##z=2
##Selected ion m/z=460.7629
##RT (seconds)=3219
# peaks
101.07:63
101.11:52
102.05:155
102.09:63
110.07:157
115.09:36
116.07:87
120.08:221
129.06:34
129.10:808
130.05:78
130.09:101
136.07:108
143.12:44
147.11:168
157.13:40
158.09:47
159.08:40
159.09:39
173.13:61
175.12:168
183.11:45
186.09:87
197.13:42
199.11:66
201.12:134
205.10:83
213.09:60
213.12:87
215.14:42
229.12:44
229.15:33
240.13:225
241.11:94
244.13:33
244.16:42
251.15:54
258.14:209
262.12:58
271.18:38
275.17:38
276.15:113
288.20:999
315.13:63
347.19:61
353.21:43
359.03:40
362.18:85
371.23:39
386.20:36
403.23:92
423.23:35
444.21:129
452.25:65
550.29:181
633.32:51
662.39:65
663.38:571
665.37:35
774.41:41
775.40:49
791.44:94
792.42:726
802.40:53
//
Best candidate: KELFN(deam)LR
Chance of being right: 0.99
Not ruled out: none
Mods: deamidation on N5; Elemental formula: C42H69N11O12; Calculated mass: 919.5127 Da; Error: -1.6 ppm; Backbone bonds with an ion: 6 of 6; Source protein: Large ribosomal subunit protein uL29 (rpmC, A0ABX6JFJ2); Position in protein: 27-33; Organism: Blautia producta; Residues the ladder does not order: none
Explained peaks: 175.12: y_1; 288.20: y_2; 403.23: y_3; 550.29: y_4; 663.38: y_5; 792.42: y_6; 258.14: b_2; 371.23: b_3; 633.32: b_5; 158.09: y_1-NH3; 271.18: y_2-NH3; 386.20: y_3-NH3; 774.41: y_6-H2O; 240.13: b_2-H2O; 241.11: b_2-NH3; 353.21: b_3-H2O; 101.11: a_1; 452.25: precursor-NH3++; 201.12: int. N(deam)L-CO; 229.12: int. N(deam)L; 102.05: imm(E); 120.08: imm(F)

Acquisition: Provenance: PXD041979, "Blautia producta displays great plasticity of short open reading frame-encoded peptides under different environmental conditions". Derived from Blautia producta ATCC 27340 = DSM 2950. Sample details: strain: DSM 2950; genome: CP039126; material: cells; time: exponential phase; medium: YCFA; extract: low-molecular-weight fraction, basic depletion (ACN/TEAB). Digestion protease: trypsin. The fragments were produced by HCD.